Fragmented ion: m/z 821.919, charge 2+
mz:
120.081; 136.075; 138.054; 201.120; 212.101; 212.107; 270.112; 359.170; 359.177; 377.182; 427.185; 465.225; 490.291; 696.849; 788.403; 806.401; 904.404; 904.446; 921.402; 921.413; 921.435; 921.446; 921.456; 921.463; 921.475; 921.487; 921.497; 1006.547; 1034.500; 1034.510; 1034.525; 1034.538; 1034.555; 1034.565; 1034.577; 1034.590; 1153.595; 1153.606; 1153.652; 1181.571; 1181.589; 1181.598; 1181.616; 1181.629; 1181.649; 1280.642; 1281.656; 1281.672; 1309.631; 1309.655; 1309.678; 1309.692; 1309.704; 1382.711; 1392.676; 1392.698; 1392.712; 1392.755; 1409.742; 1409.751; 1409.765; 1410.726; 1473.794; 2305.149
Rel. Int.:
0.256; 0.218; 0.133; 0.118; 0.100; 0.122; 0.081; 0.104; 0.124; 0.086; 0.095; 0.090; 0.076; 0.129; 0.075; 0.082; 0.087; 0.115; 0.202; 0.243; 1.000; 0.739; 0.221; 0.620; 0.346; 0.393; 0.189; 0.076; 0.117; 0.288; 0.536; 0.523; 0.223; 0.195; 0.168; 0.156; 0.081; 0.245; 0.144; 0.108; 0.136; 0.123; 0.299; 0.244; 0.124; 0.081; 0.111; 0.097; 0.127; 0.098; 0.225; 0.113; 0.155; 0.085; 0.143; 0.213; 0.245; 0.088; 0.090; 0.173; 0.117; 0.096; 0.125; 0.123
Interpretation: RYGINTTDIFQTVD
Confidence in the match: confident, 99%
PTMs: none
Formula: C72H111N19O25
Calculated monoisotopic mass: 1641.7999 Da
Backbone bonds with an ion: 8 of 13
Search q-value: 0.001
Neutral mass: 1641.823 Da
Peak assignments:
m/z 120.081: imm. F
m/z 136.075: imm. Y
m/z 359.177: b3-18
m/z 377.182: b3
m/z 490.291: b4
m/z 696.849: b12-18^2+
m/z 788.403: b7-18
m/z 806.401: b7
m/z 904.404: b8-17
m/z 921.413: y8-17
m/z 921.446: b8
m/z 1006.547: a9
m/z 1034.525: b9
m/z 1153.606: a10
m/z 1181.598: b10
m/z 1281.656: a11
m/z 1309.655: b11
m/z 1382.711: a12
m/z 1392.698: b12-18
m/z 1410.726: b12

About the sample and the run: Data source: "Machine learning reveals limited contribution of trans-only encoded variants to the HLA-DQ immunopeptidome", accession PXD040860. Taxon: Homo sapiens. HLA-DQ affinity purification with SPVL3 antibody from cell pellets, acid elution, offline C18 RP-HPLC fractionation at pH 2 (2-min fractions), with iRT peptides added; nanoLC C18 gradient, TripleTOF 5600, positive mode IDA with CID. Conditions of this sample: run type: fraction series; strain: IHW09060; material: HLA-homozygous B lymphoblastoid cells; medium: RPMI with 15% fetal bovine serum and sodium pyruvate; extract: HLA-DQ-bound peptides (SPVL3 antibody affinity eluate); fraction: RP-HPLC fraction 23. Sample preparation did not include digestion with a protease. Acquisition was done on TripleTOF 5600.